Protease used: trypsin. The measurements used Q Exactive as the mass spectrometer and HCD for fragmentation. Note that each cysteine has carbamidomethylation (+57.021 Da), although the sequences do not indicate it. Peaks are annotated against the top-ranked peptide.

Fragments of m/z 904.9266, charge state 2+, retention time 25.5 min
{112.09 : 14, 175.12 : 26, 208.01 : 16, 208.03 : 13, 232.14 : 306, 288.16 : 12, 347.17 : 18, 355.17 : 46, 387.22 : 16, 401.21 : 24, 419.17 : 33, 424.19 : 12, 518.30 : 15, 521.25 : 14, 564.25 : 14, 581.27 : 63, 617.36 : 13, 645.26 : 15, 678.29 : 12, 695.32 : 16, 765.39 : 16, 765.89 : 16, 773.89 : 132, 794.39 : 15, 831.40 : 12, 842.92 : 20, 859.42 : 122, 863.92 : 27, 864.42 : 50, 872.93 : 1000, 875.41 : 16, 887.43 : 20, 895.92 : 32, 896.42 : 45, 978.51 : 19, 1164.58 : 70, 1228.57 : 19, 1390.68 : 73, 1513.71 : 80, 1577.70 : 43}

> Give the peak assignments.
175.12 y1 +R, 232.14 y2 +G, 347.17 y3 +D, 581.27 y5 +PH, 695.32 y6 +N, 794.39 y7 +V, 978.51 y9 +IA, 1164.58 y10 +W, 1390.68 y12 +PE, 773.89 y13 2+ +R, 831.40 y14 2+ +D, 419.17 b3 +M(ox)DR, 645.26 b5 +PE, 1228.57 b10, 1577.70 b13 +PHD, 564.25 y5-NH3, 678.29 y6-NH3, 765.39 y13-NH3 2+, 355.17 b3-CH4SO, 1513.71 b13-CH4SO, 872.93 parent-CH4SO 2+, 895.92 parent-H2O 2+, 896.42 parent-NH3 2+, 112.09 immonium R-NH3, 765.89 y13-NH3 2+ 13C

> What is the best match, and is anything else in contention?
{"M(ox)DRPEWIAVNPHDGR": "99%"}

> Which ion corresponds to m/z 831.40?
The signal at m/z 831.40 is annotated y14 2+: the last 14 residues (DRPEWIAVNPHDGR), charge 2+.

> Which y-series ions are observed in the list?
y1, y2, y3, y5, y6, y7, y9, y10, y12, y13 and y14.

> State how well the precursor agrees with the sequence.
Against the calculated m/z of 904.9285, the error is -2.1 ppm.